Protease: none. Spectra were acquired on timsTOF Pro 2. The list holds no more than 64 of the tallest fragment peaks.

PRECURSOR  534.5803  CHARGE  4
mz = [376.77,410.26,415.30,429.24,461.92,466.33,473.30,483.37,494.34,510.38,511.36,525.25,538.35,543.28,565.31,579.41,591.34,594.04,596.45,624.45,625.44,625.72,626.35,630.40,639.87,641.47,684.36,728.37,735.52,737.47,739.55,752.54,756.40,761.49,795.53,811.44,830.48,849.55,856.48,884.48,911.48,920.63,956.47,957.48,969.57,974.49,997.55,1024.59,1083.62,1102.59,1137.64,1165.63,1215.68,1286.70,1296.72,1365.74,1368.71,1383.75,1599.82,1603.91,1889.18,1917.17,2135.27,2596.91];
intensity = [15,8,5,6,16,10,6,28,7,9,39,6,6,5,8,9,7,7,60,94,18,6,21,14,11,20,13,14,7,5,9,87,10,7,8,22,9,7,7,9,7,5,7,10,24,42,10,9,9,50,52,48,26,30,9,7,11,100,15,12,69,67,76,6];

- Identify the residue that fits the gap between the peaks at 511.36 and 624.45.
  The gap is 113.09, which matches leucine or isoleucine (L/I), residue mass 113.08.

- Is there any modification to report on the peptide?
  Nope.

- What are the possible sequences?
  RKLILKPAIKYTRPTHLS - near certain, 99%

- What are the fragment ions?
  376.77,b6^2
461.92,y12^3
483.37,a4
494.34,b4-NH3
511.36,b4
543.28,y9-NH3^2
594.04,b15^3
596.45,a5
624.45,b5
735.52,b6-NH3
752.54,b6
811.44,y7
920.63,b8
956.47,y8-H2O
957.48,y8-NH3
974.49,y8
1102.59,y9
1215.68,y10
1286.70,y11
1365.74,y12-H2O
1383.75,y12
1889.18,a16
1917.17,b16
2135.27,precursor

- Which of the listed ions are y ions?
  y7, y8, y9, y10, y11 and y12.

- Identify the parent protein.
  Microtubule-associated protein 2 (Map2, P15146), residues 1490 to 1507.

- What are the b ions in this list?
  b4, b5, b6, b8, b15 and b16.

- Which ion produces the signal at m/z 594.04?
  The ion b15^3 gives the peak at m/z 594.04; it corresponds to the first 15 residues (RKLILKPAIKYTRPT), charge 3+.